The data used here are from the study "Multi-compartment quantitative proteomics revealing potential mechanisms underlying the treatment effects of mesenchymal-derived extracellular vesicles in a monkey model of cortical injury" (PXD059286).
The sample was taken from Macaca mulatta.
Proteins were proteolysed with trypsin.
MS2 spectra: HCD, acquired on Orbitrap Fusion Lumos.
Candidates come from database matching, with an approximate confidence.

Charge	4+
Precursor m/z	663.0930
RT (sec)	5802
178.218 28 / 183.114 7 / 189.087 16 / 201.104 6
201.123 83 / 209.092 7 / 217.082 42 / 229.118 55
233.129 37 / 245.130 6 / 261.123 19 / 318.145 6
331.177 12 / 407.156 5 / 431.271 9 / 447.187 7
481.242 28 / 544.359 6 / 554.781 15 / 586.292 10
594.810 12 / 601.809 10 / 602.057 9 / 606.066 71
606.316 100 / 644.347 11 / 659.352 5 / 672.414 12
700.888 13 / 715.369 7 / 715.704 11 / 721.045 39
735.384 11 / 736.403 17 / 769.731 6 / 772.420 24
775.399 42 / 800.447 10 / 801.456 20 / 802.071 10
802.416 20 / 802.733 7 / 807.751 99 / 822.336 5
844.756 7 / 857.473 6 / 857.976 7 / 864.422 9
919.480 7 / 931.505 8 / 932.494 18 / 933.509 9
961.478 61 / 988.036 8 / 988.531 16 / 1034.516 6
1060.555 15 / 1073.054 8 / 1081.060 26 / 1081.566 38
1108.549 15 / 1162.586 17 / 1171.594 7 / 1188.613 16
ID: VEPYGENFNKALVQQMEQLRQK
Probability: 99%
Chemical formula: C116H185N33O36S | Monoisotopic mass: 2648.3381 Da | Intensity explained: 66% | Backbone bonds with an ion: 16 of 21 | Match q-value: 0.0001 | Observed mass: 2648.343 Da | Order not fixed by the main ion series: V1-E2, G5-E6, N7-F8, R20-K22
Fragment assignments: 606.316 y20^4+ isotope, 807.751 y20^3+, 201.123 a2, 606.066 y20^4+, 229.118 b2, 775.399 y19^3+, 721.045 y18^3+, 1081.566 y18^2+ isotope, 233.129 int(PY-CO), 1081.060 y18^2+, 801.456 y6, 261.123 int(PY), 932.494 y7, 1162.586 y19^2+, 736.403 y12^2+, 1188.613 y9, 988.531 y16^2+ isotope, 1060.555 y8, 700.888 y11^2+, 594.810 y9^2+, 672.414 y5, 644.347 y10^2+, 800.447 y13^2+, 586.292 y9-NH3^2+, 431.271 y3, 988.036 y16^2+, 1171.594 y9-NH3, 857.976 y14^2+ isotope, 447.187 int(EPYG), 318.145 int(PYG), 857.473 y14^2+, 544.359 y4